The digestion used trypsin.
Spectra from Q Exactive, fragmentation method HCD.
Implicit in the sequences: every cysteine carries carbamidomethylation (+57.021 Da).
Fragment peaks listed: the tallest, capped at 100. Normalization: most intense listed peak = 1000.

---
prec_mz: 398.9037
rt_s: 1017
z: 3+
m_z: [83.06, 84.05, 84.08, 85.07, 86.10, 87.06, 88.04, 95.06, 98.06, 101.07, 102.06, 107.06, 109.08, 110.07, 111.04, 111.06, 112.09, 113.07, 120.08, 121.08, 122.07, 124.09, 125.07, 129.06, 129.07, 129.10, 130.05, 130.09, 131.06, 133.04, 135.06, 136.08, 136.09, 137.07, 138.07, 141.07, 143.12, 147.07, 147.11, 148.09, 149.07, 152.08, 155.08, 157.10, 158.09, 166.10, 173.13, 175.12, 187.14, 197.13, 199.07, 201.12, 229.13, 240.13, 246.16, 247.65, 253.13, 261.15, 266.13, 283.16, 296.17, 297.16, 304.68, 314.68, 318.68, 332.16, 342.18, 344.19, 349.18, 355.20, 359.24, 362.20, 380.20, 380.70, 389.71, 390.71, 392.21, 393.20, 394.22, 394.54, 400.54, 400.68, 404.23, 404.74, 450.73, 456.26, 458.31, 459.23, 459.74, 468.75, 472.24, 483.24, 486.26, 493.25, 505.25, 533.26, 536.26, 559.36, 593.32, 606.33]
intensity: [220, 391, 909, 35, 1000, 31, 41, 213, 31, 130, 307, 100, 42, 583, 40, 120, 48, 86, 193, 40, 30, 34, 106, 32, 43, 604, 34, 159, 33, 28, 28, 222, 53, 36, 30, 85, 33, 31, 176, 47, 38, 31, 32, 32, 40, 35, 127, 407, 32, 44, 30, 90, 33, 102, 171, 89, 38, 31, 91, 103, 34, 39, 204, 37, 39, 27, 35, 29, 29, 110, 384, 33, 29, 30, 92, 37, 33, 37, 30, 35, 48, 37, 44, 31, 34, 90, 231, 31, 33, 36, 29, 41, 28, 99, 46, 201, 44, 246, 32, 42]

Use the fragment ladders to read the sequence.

Precursor (3+) at m/z 398.9037: neutral mass 1193.689 Da.

For the y series, read from the C-terminus and start from water plus a proton (19.018):
y1 175.12: +156.10 = R
y2 246.16: +71.04 = A
y3 359.24: +113.08 = L/I
y4 458.31: +99.07 = V
y5 559.36: +101.05 = T
Mass difference, last y ion to MH+: 635.34 = an open gap

b series (read from the N-terminus; start 1.007, a proton):
b2 266.13: +265.12 = a gap that could be H + Q
b3 394.22: +128.09 = K

Across the two ladders, b 394.22 to the complement of y 559.36: 242.12 = a gap that could be E + L/I, or K + N

Sequence with mass gaps: (265.12 Da)K(242.12 Da)TVLAR. Leu and Ile weigh the same, so both are written L.

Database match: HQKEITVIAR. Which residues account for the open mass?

- HQ: calculated 265.117, observed 265.12
- EI: calculated 242.127, observed 242.12
Calculated mass 1193.688 Da; observed 1193.689 Da.

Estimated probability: 99%
Assigned peaks: imm(L/I) 86.10 | imm(K-NH3) 84.08 | imm(H) 110.07 | y1 175.12 | imm(E-H2O) 84.05 | y3 359.24 | imm(E) 102.06 | y5 559.36 | y4 458.31 | y2 246.16 | imm(Q) 101.07 | b2 266.13 | imm(R-NH3) 112.09 | b4-H2O 505.25 | y1-NH3 158.09 | b5²⁺ 318.68 | b4-H2O²⁺ 253.13 | y2-NH3 229.13 | b3 394.22